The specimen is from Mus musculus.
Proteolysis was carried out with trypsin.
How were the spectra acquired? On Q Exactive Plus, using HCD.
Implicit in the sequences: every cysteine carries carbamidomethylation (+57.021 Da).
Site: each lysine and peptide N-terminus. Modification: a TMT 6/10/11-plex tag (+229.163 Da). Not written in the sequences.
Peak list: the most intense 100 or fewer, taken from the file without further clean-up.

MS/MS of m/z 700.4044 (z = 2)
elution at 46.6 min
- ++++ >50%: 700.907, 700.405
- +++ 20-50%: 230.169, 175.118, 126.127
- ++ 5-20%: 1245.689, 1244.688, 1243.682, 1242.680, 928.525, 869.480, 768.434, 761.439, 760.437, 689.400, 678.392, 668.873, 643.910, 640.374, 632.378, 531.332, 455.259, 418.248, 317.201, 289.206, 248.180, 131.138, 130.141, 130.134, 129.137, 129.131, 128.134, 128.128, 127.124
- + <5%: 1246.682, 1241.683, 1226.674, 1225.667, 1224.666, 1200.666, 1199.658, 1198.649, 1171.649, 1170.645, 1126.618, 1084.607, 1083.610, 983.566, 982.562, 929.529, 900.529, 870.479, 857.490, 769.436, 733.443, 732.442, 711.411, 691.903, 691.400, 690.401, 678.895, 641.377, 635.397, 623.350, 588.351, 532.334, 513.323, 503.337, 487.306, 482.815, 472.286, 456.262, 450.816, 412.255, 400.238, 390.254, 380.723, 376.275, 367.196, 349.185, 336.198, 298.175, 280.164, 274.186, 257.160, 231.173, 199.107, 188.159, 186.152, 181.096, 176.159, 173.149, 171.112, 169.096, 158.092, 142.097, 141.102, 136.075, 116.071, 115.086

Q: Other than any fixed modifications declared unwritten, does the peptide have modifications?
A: Modifications to report: none.

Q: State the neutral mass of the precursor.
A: That works out to 1398.794 Da: (m/z − 1.00728) × 2.

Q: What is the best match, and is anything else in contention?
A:
- STLTGAPAPTVR (99%)

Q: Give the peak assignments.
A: 126.127 = reporter ion, 127.124 = reporter ion, 128.128 = reporter ion, 128.134 = reporter ion, 129.131 = reporter ion, 129.137 = reporter ion, 130.134 = reporter ion, 130.141 = reporter ion, 131.138 = reporter ion, 141.102 = int. AP-CO, 158.092 = y1-NH3, 169.096 = int. AP, 171.112 = int. PT-CO, 175.118 = y1, 181.096 = int. PT-H2O, 199.107 = int. PT, 230.169 = intact tag, 231.173 = intact tag+i, 257.160 = y2-NH3, 274.186 = y2, 280.164 = int. PTV-H2O, 289.206 = a1, 298.175 = int. PTV, 317.201 = b1, 367.196 = int. PAPT, 390.254 = a2, 400.238 = b2-H2O, 418.248 = b2, 455.259 = y4-NH3, 456.262 = y4-NH3+i, 472.286 = y4, 503.337 = a3, 513.323 = b3-H2O, 531.332 = b3, 532.334 = b3+i, 623.350 = y6-NH3, 632.378 = b4, 640.374 = y6, 641.377 = y6+i, 689.400 = b5, 690.401 = b5+i, 691.400 = prec-H2O^2, 691.903 = prec-H2O^2+i, 700.405 = prec^2, 700.907 = prec^2+i, 711.411 = y7, 732.442 = a6, 733.443 = a6+i, 760.437 = b6, 761.439 = b6+i, 768.434 = y8, 769.436 = y8+i, 857.490 = b7, 869.480 = y9, 870.479 = y9+i, 900.529 = a8, 928.525 = b8, 929.529 = b8+i, 982.562 = y10, 983.566 = y10+i, 1083.610 = y11, 1084.607 = y11+i, 1126.618 = b10